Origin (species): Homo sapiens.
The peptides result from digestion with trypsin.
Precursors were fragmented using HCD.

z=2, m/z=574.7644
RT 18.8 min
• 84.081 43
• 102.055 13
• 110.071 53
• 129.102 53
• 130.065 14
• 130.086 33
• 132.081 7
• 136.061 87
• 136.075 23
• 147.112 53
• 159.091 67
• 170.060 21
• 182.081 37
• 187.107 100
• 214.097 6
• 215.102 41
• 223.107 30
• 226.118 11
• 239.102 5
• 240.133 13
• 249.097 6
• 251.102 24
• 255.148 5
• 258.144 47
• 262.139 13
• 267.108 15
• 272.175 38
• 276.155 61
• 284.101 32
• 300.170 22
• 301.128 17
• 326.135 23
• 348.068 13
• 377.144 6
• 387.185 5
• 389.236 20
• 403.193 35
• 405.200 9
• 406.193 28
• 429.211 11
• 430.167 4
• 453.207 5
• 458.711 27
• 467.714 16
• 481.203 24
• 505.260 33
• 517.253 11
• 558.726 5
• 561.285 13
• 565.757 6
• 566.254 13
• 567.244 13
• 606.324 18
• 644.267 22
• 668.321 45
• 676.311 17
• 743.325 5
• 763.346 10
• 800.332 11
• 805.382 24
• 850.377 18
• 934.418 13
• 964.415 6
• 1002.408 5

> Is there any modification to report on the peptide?
Modifications to report: none.

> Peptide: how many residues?
The peptide has 10 residues.

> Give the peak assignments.
y1: 147.112
y2: 262.139
y4: 406.193
y5: 505.260
y6: 668.321
y7: 805.382
y7(2+): 403.193
y8: 934.418
y8(2+): 467.714
y9(2+): 517.253
b2: 215.102
b4: 481.203
b5: 644.267
b6: 743.325
b9: 1002.408
y1-18: 129.102
y1-17: 130.086
y8-18(2+): 458.711
b3-18: 326.135
a2: 187.107
a4: 453.207
prec-18(2+): 565.757
prec-17(2+): 566.254
int(EH-18): 249.097
int(EH): 267.108
int(HY): 301.128
imm(K-17): 84.081
imm(E): 102.055
imm(H): 110.071
imm(Y): 136.075

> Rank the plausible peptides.
DVEHYVGSDK
P(correct): 99%

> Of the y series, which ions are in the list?
y1, y2, y4, y5, y6, y7, y8 and y9.

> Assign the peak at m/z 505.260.
m/z: 505.260 | Ion: y5 | Description: the last 5 residues (VGSDK), charge 1+

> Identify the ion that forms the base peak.
mz=187.107; ion=a2; description=the first 2 residues (DV), charge 1+, minus CO

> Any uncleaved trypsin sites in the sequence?
No.